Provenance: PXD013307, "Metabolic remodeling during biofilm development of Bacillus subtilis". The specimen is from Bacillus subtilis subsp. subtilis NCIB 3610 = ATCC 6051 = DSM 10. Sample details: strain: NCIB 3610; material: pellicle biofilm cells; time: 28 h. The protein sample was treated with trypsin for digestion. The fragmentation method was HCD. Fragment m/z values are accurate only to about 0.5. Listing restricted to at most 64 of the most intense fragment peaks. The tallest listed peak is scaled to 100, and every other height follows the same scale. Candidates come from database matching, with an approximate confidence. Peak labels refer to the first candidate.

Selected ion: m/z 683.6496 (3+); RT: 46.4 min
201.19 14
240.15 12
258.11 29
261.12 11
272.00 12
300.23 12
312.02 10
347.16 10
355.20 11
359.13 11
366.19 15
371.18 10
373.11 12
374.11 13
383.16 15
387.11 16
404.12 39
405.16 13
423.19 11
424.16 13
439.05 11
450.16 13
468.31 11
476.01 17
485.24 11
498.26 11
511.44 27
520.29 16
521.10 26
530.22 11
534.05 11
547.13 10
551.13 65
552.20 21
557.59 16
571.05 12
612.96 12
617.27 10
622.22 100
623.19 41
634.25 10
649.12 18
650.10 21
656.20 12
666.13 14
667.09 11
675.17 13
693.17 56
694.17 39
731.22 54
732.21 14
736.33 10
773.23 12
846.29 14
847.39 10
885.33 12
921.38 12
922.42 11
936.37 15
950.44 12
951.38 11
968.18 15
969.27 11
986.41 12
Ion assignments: y3 347.16; y4 404.12; y5 551.13; y6 622.22; y7 693.17; y9 921.38; b2 258.11; b3 373.11; b7 885.33; b8 986.41; y4-NH3 or b6++ 387.11; b4 or b9-H2O++ 520.29; y4 M+1 405.16; y5 M+1 552.20; y6 M+1 623.19
Proposed peptide: EQDFHDLTAADLAAFGGDR
Certainty: almost certain, 99%
Other contenders: n/a
Modified residues: none | Molecular formula: C88H129N25O32 | Monoisotopic mass: 2047.9235 Da | Error: +1.7 ppm | Backbone bonds with an ion: 10 of 18 | Source protein: Uncharacterized N-acetyltransferase YitH (yitH, O06743) | Residues: 148-166 | Taxon: Bacillus subtilis | Precursor neutral mass: 2047.927 Da | Order not fixed by the main ion series: E1-Q2, F4-L7, D11-L12, G17-R19